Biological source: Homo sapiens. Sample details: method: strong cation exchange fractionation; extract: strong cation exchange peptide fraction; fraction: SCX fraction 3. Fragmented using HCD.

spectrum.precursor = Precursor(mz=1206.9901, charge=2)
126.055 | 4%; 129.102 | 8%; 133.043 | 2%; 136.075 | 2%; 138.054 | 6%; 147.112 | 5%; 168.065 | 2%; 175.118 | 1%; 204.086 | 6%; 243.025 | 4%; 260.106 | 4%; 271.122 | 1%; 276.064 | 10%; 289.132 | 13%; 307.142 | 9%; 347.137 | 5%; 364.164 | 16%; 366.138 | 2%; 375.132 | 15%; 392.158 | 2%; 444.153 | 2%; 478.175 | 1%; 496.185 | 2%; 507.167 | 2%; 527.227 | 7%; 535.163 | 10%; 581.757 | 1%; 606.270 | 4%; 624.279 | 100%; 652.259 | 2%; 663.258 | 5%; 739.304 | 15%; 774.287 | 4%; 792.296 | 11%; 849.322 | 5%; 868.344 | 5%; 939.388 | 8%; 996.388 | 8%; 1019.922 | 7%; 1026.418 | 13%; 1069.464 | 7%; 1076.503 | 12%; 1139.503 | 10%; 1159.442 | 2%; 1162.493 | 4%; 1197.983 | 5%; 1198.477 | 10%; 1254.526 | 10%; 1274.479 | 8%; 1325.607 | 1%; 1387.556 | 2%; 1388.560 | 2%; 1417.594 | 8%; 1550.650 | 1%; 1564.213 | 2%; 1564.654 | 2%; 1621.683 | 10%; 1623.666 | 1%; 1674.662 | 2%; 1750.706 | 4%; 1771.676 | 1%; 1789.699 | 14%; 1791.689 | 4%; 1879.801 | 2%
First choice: C[+57.0215]DVC[+57.0215]KEGFYDLSSEDPFGC[+57.0215]K - secure
Molecular formula: C102H149N25O37S3
Precursor mass error: -2.1 ppm
Protein match: Laminin subunit beta-1 (LAMB1, P07942)
Location: 437-456
Species: Homo sapiens
Observed mass: 2411.966 Da
Residues the ladder does not order: C1-D2, S13-F17
Peaks accounted for:
* 147.112 = y1+ +K
* 307.142 = y2+ +C[+57.0215]
* 364.164 = y3+ +G
* 939.388 = y8+
* 1026.418 = y9+ +S
* 1139.503 = y10+ +L
* 1254.526 = y11+ +D
* 1417.594 = y12+ +Y
* 1564.654 = y13+ +F
* 1621.683 = y14+ +G
* 1750.706 = y15+ +E
* 1019.922 = y17++ +C[+57.0215]K
* 1069.464 = y18++ +V
* 276.064 = b2+ +C[+57.0215]D
* 375.132 = b3+ +V
* 535.163 = b4+ +C[+57.0215]
* 663.258 = b5+ +K
* 792.296 = b6+ +E
* 849.322 = b7+ +G
* 996.388 = b8+ +F
* 1159.442 = b9+ +Y
* 1274.479 = b10+ +D
* 1387.556 = b11+ +L
* 129.102 = y1-H2O+
* 289.132 = y2-H2O+
* 774.287 = b6-H2O+
* 133.043 = a1+
* 347.137 = a3+
* 507.167 = a4+
* 1197.983 = precursor-H2O++
* 1198.477 = precursor-NH3++
* 260.106 = int VC[+57.0215]
* 136.075 = immonium Y
* 1388.560 = b11+ iso1